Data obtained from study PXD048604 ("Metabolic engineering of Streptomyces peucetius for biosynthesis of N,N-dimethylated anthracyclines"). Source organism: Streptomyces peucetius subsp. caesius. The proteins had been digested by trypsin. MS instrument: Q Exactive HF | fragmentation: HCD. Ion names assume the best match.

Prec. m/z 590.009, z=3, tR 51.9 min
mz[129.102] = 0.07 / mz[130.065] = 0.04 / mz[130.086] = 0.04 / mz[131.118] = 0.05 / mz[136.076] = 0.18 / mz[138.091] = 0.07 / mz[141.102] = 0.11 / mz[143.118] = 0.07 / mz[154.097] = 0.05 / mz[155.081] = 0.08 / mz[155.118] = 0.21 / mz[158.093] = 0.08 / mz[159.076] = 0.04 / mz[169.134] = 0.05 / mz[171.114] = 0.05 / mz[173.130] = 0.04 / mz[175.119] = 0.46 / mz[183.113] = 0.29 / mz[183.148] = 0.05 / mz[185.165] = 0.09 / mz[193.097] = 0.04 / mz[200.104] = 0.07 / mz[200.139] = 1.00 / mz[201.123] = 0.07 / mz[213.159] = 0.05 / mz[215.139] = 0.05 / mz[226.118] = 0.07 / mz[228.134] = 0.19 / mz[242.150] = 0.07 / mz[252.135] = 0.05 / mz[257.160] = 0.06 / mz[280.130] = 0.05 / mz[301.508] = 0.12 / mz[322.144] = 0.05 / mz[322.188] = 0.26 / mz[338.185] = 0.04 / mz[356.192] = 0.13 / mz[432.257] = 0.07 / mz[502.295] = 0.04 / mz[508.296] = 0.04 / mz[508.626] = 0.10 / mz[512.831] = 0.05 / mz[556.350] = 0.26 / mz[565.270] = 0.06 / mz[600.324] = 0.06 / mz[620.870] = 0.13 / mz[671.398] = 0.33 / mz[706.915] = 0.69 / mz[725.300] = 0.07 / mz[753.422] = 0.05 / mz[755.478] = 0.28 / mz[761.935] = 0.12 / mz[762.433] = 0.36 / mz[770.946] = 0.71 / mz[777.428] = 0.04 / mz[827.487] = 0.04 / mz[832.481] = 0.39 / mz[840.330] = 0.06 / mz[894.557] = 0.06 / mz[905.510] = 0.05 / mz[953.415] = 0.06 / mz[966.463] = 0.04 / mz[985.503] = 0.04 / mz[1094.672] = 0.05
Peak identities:
143.12  internal-AV-CO
158.09  y1-NH3
159.08  internal-SA
171.11  internal-AV
173.13  internal-SL-CO
175.12  y1
183.11  internal-SL-H2O
200.10  internal-QA
200.14  a2
201.12  internal-SL
228.13  b2
242.15  internal-LQ
257.16  y2-NH3
338.19  b3-H2O
356.19  b3
432.26  y4
512.83  y9(2+)
556.35  y10(2+)
620.87  y11(2+)
671.40  y12(2+)
706.92  y13(2+)
755.48  y7
761.94  y14-H2O(2+)
762.43  y14-NH3(2+)
770.95  y14(2+)
827.49  y15(2+)
894.56  y8-NH3
1094.67  y10-NH3
Putative peptide: NLQATESLRPLLSAVR (prob. 99%)
Calculated mass: 1767.0003 Da
Intensity explained: 66%
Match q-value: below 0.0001
Neutral mass: 1767.005 Da